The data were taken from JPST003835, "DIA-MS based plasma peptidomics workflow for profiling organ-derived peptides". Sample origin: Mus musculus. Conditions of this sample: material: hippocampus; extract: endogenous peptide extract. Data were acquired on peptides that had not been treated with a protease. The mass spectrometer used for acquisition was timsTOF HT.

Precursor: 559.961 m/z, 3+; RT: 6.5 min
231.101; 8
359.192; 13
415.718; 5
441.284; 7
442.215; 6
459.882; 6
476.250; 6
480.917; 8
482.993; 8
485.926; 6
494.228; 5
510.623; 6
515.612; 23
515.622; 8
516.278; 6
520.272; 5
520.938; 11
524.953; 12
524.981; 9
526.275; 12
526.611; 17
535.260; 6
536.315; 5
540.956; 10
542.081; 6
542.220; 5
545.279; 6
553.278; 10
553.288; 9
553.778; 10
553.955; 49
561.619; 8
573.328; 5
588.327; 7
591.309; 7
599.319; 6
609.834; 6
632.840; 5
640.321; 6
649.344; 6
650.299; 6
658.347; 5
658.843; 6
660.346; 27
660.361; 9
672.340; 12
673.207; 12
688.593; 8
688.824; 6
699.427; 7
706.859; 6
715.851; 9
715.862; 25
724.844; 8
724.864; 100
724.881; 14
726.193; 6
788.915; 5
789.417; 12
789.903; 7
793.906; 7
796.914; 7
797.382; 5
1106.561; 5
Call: TKETIEQEKRSEIS (0.90)
Modified residues: none
Theoretical neutral mass: 1676.8581 Da
Cleavages seen: 6 of 13
From protein: Thymosin beta-10 (Tmsb10, Q6ZWY8)
Location: 31-44
Order not fixed by the main ion series: T4-I5, E6-Q7, E8-K9, R10-S14
Interpreted peaks:
359.192 → b3
415.718 → b7(2+)
526.275 → y13(3+)
526.611 → y13(3+) 13C
553.278 → y9(2+)
553.778 → y9(2+) 13C
553.955 → precursor-H2O(3+)
573.328 → b5
591.309 → y5
660.346 → y11(2+)
715.862 → y12-H2O(2+)
724.864 → y12(2+)
788.915 → y13(2+)